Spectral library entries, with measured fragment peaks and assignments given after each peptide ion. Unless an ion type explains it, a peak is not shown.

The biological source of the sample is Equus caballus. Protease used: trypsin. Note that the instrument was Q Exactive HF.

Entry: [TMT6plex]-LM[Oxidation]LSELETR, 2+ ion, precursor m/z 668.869
112.087 2 Imm-R-NH3
158.092 6 y1-NH3
175.119 18 y1
230.170 30 intact tag
259.140 7 y2-NH3
276.166 37 y2
315.259 15 a1
343.254 10 b1
405.209 1 y3
426.291 5 b2-CH4SO
490.287 2 b2
518.293 8 y4
539.376 3 b3-CH4SO
603.373 1 b3
626.407 3 b4-CH4SO
636.871 100 precursor-CH4SO++
647.335 2 y5
734.367 4 y6
755.449 15 b5-CH4SO
819.446 5 b5
847.452 5 y7
868.533 7 b6-CH4SO
930.488 14 y8-CH4SO
932.530 2 b6
997.576 11 b7-CH4SO
1061.577 2 b7
Match confidence: 99%

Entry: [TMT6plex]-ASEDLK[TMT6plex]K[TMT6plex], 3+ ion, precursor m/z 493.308
230.170 100 intact tag
273.212 15 a1
301.207 16 b1
332.109 5 internal SED
360.245 2 a2
367.271 2 y2++
376.275 23 y1
388.239 6 b2
423.812 22 y3++
481.325 4 y4++
489.287 4 a3
517.281 9 b3
589.363 8 y6++
632.308 52 b4
745.392 8 b5
Match confidence: 99%

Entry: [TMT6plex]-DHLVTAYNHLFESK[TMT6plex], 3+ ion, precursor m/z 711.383
110.072 97 Imm-H
120.081 14 Imm-F
136.076 16 Imm-Y
223.155 8 y2-H2O++
224.114 5 internal NH-CO
230.170 100 intact tag
251.150 8 internal HL
252.109 5 internal NH
298.174 10 b3++
345.197 11 b1
347.707 7 b4++
376.275 43 y1
389.226 20 b5-H2O++
398.231 9 b5++
424.745 9 b6-H2O++
433.750 10 b6++
463.307 28 y2
482.256 24 b2
592.350 20 y3
595.340 24 b3
640.832 7 b9++
694.408 19 b4
739.418 56 y4
777.444 6 b5-H2O
795.456 9 b5
852.502 22 y5
866.493 13 b6
1029.555 8 b7
1143.598 20 b8
Match confidence: 99%

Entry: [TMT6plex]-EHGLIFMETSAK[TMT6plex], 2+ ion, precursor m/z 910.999
110.072 34 Imm-H
120.081 4 Imm-F
195.088 9 internal HG
230.170 100 intact tag
308.171 6 internal HGL
331.217 20 a1
359.212 38 b1
376.275 35 y1
421.255 4 internal HGLI
447.312 13 y2
468.276 12 a2
496.271 21 b2
534.345 14 y3
553.293 27 b3
635.392 21 y4
638.382 18 a4
666.377 38 b4
731.899 6 y11++
746.426 4 y5-H2O
751.465 8 a5
764.434 14 y5
779.461 30 b5
895.475 19 y6
898.535 4 a6
901.996 6 precursor-H2O++
926.529 16 b6
1024.535 3 y7-H2O
1042.543 33 y7
1057.571 8 b7
1155.629 18 y8
1186.614 10 b8
1268.712 6 y9
1325.734 19 y10
1462.792 9 y11
Match confidence: 99%